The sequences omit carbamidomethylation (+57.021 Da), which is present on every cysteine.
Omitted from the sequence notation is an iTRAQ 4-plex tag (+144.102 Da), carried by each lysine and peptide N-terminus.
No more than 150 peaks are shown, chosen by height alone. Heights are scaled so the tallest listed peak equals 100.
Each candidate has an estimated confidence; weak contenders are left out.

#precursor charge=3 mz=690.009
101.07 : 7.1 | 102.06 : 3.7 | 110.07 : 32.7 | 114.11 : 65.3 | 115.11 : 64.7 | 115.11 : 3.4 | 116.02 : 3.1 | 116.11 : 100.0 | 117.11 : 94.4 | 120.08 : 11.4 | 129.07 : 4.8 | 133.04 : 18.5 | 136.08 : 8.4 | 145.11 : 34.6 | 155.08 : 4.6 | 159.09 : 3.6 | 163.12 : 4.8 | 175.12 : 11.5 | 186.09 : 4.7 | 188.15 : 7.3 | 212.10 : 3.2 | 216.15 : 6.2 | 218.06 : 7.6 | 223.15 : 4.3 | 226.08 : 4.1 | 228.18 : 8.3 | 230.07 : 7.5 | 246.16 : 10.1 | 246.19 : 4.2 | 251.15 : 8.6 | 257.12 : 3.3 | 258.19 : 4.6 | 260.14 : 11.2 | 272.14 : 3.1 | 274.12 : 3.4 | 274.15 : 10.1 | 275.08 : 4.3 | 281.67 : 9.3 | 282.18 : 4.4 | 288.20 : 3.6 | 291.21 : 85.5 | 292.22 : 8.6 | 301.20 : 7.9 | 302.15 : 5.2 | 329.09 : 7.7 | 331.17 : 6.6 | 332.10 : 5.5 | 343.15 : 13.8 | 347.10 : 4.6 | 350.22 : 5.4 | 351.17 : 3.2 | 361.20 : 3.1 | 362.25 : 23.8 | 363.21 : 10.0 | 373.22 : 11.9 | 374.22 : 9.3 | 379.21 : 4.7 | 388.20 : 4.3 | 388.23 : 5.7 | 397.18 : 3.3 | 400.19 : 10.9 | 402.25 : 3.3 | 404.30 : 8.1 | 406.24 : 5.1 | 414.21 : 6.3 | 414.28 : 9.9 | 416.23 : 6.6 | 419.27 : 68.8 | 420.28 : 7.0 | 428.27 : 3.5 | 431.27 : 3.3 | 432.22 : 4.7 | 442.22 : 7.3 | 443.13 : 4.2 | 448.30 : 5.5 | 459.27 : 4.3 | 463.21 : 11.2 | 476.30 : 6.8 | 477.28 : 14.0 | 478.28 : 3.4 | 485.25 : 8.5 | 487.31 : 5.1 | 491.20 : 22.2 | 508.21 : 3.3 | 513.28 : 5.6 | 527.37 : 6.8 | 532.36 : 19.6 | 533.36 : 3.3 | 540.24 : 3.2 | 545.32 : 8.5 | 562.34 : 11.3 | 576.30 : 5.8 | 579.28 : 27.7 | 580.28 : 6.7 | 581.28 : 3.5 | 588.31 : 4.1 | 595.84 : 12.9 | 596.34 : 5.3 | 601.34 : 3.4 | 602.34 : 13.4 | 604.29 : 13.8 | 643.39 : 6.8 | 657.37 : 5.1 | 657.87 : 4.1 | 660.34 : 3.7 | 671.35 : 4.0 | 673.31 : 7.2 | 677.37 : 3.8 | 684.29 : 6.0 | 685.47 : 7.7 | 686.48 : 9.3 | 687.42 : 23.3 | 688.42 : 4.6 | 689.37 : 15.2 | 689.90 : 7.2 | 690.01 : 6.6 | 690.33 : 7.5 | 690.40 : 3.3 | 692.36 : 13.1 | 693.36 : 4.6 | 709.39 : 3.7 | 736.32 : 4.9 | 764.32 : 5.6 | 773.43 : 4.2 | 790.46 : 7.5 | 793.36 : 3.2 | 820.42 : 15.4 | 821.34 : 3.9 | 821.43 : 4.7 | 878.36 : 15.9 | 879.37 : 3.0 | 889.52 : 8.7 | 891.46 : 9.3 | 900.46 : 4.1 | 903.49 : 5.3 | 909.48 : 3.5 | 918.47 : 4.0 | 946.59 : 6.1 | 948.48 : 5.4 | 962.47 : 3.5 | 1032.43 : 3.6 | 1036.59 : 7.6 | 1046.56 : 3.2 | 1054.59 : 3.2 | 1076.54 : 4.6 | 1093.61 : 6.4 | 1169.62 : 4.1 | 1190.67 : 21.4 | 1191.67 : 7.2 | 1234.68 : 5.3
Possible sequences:
- EGCLCNPGFVLDRDK [very strong, 99%]
Mods: only the fixed ones | Formula: C82[13C]6H142N24[15N]2O27S2 | Explained intensity: 47% | Cleavages seen: 14 of 14 | Measured neutral mass: 2067.005 Da
Labelled peaks:
- 291.21: y1 +K
- 406.24: y2 +D
- 562.34: y3 +R
- 281.67: y3++
- 677.37: y4 +D
- 790.46: y5 +L
- 889.52: y6 +V
- 1036.59: y7 +F
- 1093.61: y8 +G
- 1190.67: y9 +P
- 595.84: y9++
- 274.15: b1 +E
- 331.17: b2 +G
- 491.20: b3 +C
- 604.29: b4 +L
- 764.32: b5 +C
- 878.36: b6 +N
- 1032.43: b8 +PG
- 388.23: y2-H2O
- 545.32: y3-NH3
- 660.34: y4-NH3
- 773.43: y5-NH3
- 246.16: a1
- 463.21: a3
- 736.32: a5
- 690.01: prec+++
- 302.15: int PGF
- 102.06: Imm-E
- 120.08: Imm-F
- 133.04: Imm-C(cam)
- 145.11: tag ion
- 114.11: reporter ion
- 115.11: reporter ion
- 115.11: reporter ion
- 116.11: reporter ion
- 117.11: reporter ion
- 292.22: y1 isotope
- 596.34: y9++ isotope
- 879.37: b6 isotope
- 1191.67: y9 isotope

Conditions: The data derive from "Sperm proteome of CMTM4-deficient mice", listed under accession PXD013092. The biological source of the sample is Mus musculus. Experimental condition: material: sperm; itraq mix: Cmtm4 knockout and wild type. Protease for the digest: trypsin. Data acquired on Q Exactive.